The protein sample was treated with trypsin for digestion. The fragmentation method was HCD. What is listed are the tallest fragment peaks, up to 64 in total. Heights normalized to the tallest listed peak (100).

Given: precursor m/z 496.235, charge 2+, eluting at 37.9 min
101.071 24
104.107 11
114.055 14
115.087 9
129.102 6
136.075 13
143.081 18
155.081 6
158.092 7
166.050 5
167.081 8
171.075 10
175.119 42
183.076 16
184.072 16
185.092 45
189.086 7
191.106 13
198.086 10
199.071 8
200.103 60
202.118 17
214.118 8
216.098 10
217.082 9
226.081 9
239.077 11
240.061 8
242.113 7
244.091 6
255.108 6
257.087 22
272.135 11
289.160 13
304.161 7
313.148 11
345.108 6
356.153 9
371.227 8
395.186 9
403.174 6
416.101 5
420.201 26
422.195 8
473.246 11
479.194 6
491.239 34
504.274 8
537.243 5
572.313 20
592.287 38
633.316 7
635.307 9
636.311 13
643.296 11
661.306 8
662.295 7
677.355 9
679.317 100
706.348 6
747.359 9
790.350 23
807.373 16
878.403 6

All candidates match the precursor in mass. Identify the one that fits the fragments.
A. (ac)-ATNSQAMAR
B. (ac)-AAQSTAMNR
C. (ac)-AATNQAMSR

B: (ac)-AAQSTAMNR. Matched b and y ion counts: 3 for A, 11 for B and 6 for C.

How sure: 99%
Peaks accounted for: y1+ at 175.119, y2+ at 289.160, y3+ at 420.201, y4+ at 491.239, y5+ at 592.287, y6+ at 679.317, y7+ at 807.373, y8+ at 878.403, b1+ at 114.055, b2+ at 185.092, b3+ at 313.148, y1-NH3+ at 158.092, y2-NH3+ at 272.135, y3-NH3+ at 403.174, y6-H2O+ at 661.306, y6-NH3+ at 662.295, y7-NH3+ at 790.350, y7-H2O++ at 395.186, b2-H2O+ at 167.081, int ST-H2O at 171.075, int ST at 189.086, int QS-H2O at 198.086, int AQ at 200.103, int QS at 216.098, imm(Q) at 101.071